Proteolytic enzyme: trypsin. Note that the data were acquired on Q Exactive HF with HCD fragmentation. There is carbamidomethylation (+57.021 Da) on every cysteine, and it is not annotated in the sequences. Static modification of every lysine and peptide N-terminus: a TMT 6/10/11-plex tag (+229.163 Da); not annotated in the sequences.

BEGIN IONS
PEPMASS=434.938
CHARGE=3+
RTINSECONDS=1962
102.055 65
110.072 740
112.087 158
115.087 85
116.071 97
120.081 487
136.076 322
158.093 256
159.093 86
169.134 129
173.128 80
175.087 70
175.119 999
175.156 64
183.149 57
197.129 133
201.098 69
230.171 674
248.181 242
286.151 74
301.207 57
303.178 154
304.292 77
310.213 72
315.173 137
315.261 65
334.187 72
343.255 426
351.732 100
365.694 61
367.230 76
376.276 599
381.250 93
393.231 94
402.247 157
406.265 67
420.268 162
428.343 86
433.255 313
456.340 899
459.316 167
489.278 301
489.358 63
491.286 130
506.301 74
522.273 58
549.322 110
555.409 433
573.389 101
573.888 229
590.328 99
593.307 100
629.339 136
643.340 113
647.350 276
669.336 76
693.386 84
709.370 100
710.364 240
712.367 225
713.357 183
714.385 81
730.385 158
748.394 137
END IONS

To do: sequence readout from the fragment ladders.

Precursor record: m/z 434.938 | charge 3+ | neutral mass 1301.792 Da.

From a start of water plus a proton (19.018), the y ions read from the C-terminal end:
y1 175.119: +156.101 = R
y2 303.178: +128.059 = Q
y3 402.247: +99.069 = V
y4 489.278: +87.031 = S
y5 590.328: +101.050 = T
y6 647.350: +57.022 = G
y7 748.394: +101.044 = T
End of the y ladder to MH+: 554.41 = a gap, not read here

b series, read from the N-terminus, starting from a proton (1.007):
b1 343.255: +342.248 = L/I with the terminal +229.16
b2 456.340: +113.085 = L/I
b3 555.409: +99.069 = V

Match = LIVTGTSVQR, mass (calc.) = 1301.787 Da. Note that the steps do not separate L from I.

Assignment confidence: 99%
Assignments: 112.087 -> R-NH3 immonium, 158.093 -> y1-NH3, 175.119 -> y1, 230.171 -> whole tag, 286.151 -> y2-NH3, 303.178 -> y2, 315.173 -> y6-H2O^2, 315.261 -> a1, 343.255 -> b1, 365.694 -> y7-H2O^2, 402.247 -> y3, 428.343 -> a2, 456.340 -> b2, 489.278 -> y4, 555.409 -> b3, 590.328 -> y5, 629.339 -> y6-H2O, 647.350 -> y6, 730.385 -> y7-H2O, 748.394 -> y7